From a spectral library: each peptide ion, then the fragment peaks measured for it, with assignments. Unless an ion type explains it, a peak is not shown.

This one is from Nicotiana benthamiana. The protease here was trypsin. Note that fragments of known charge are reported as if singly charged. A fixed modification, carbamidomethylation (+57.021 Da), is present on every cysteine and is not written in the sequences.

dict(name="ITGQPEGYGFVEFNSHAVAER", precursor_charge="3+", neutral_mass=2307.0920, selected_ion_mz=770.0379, peaks={
    101.071: (44, "imm Q"),
    120.081: (30, "imm F"),
    136.075: (20, "imm Y"),
    159.076: (15, "int. TG"),
    175.119: (28, "y1"),
    186.087: (31, "int. GQ"),
    187.144: (86, "a2"),
    197.128: (14, "b2-H2O"),
    199.107: (18, "int. PE-CO"),
    215.139: (141, "b2"),
    227.102: (30, "int. PE"),
    254.150: (29, "b3-H2O"),
    284.124: (33, "int. PEG"),
    287.135: (68, "y2-NH3"),
    304.162: (13, "y2"),
    372.224: (63, "a4"),
    375.198: (36, "y3"),
    400.218: (58, "b4"),
    447.187: (23, "int. PEGY"),
    474.267: (22, "y4"),
    545.304: (37, "y5"),
    651.277: (30, "int. PEGYGF"),
    682.364: (25, "y6"),
    883.437: (56, "y8"),
    1030.505: (98, "y9"),
    1159.547: (142, "y10"),
    1258.615: (101, "y11"),
    1405.684: (40, "y12"),
    1462.705: (173, "y13"),
    1625.769: (53, "y14"),
    1665.771: (15, "y15-NH3"),
    1682.790: (164, "y15"),
    1793.819: (21, "y16-H2O"),
    1811.833: (64, "y16"),
    1890.870: (96, "y17-H2O"),
    1908.885: (1000, "y17"),
    2018.928: (52, "y18-H2O"),
    2076.939: (22, "y19-NH3"),
    2093.965: (41, "y19"),
    2195.017: (20, "y20")
})
Match confidence: 0.99